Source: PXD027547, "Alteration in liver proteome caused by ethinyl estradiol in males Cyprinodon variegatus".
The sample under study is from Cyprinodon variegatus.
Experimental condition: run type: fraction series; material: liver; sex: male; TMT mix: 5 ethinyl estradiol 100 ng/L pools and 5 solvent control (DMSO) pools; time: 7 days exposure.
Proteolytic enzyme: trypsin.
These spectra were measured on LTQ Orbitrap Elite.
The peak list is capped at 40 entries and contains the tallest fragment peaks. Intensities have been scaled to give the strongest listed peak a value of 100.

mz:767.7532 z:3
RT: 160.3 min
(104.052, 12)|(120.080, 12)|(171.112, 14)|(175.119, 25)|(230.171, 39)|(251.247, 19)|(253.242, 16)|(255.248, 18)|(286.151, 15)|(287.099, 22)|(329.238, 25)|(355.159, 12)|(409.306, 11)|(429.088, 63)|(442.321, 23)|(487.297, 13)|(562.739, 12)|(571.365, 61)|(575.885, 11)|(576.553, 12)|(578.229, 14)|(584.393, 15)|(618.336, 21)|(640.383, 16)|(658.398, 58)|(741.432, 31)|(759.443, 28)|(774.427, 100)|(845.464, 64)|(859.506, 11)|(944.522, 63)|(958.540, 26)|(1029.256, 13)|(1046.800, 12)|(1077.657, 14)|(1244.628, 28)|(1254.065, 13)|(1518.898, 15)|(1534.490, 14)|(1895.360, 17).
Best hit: [TMT6plex]-VIESTQGLGNDLAGVMALQR, probability 99%
Elemental formula: C95[13C]4H170N27[15N]O32S
Theoretical neutral mass: 2300.2361 Da
Precursor error: +0.7 ppm
Matched intensity: 68%
Cleavages seen: 13 of 19
From protein: Spectrin beta chain (A0A3Q2GIH4)
Order not fixed by the main ion series: Q6-G7, G9-D11, G14-V15, A17-Q19
Peak assignments:
y1+ 175.119
y4+ 487.297
y5+ 618.336
y7+ 774.427
y8+ 845.464
y9+ 958.540
y12+ 1244.628
b1+ 329.238
b2+ 442.321
b3+ 571.365
b4+ 658.398
b5+ 759.443
b7+ 944.522
y2-NH3+ 286.151
b4-H2O+ 640.383
b5-H2O+ 741.432
GL internal 171.112
GND internal 287.099
immonium M 104.052
whole tag 230.171